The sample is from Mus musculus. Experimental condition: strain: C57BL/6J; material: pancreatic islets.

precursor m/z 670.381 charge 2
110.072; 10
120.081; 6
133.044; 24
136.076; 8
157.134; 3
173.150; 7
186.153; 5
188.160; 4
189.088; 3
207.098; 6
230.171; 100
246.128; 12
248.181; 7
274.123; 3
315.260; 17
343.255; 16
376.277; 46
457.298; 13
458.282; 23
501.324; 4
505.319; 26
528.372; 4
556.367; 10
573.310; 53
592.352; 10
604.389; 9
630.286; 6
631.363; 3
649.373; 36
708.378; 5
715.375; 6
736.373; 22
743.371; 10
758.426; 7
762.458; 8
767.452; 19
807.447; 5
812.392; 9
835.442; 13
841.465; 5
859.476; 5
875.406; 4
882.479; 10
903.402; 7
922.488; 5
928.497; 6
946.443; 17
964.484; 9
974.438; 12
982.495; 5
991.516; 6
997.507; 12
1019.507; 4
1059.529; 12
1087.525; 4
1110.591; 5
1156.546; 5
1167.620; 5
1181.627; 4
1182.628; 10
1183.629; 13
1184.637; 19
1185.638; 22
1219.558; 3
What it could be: {"(tmt)-IDN(deam)YVEK(tmt)": "99%"}
PTMs: a TMT 6/10/11-plex tag on the N-terminus, deamidation on N3 and a TMT 6/10/11-plex tag on K7
Chemical formula: C55[13C]8H100N10[15N]2O19
Bonds covered: 6 of 6
Species: Mus musculus
Measured neutral mass: 1338.747 Da
Interpreted peaks:
136.076: imm Y
230.171: intact tag
315.260: a1
343.255: b1
376.277: y1
458.282: b2
505.319: y2
573.310: b3
604.389: y3
708.378: a4
736.373: b4
767.452: y4
807.447: a5
835.442: b5
882.479: y5
964.484: b6
997.507: y6